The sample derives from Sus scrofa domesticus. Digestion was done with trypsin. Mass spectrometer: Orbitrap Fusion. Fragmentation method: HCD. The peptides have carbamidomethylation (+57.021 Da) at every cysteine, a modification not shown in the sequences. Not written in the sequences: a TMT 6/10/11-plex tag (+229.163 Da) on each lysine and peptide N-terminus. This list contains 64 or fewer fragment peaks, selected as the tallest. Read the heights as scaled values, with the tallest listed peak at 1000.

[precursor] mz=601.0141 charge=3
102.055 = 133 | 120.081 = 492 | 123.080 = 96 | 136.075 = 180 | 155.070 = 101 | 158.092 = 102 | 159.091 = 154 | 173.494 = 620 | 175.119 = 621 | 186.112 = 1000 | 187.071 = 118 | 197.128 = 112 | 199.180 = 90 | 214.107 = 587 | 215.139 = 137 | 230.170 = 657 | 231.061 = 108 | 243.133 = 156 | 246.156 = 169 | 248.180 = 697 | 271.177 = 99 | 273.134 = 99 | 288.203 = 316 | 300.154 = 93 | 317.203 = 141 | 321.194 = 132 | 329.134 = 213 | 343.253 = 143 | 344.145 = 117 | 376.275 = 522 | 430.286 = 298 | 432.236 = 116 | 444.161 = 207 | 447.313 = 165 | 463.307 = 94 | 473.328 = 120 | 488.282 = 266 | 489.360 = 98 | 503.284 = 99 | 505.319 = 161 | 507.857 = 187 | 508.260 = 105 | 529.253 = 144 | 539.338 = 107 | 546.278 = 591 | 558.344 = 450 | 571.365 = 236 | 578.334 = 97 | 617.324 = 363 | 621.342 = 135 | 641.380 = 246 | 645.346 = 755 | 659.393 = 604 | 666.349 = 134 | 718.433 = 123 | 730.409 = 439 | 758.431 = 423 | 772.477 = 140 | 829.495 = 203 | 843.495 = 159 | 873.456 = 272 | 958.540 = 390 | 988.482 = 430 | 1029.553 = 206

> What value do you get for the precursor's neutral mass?
Applying (m/z − 1.00728) × 3 yields 1800.020 Da.

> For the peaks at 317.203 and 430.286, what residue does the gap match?
For a gap of 113.083, the match is leucine or isoleucine (L/I), with residue mass 113.084.

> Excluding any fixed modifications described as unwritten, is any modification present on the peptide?
No, none.

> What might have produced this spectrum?
SLQTLGEIIEAELR - 99%

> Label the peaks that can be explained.
102.055 = E immonium | 158.092 = y1-NH3+ | 175.119 = y1+ | 230.170 = intact tag | 271.177 = y2-NH3+ | 288.203 = y2+ | 300.154 = internal LGE | 317.203 = b1+ | 430.286 = b2+ | 488.282 = y4+ | 558.344 = b3+ | 617.324 = y5+ | 641.380 = b4-H2O+ | 659.393 = b4+ | 730.409 = y6+ | 772.477 = b5+ | 829.495 = b6+ | 843.495 = y7+ | 958.540 = b7+ | 1029.553 = y9+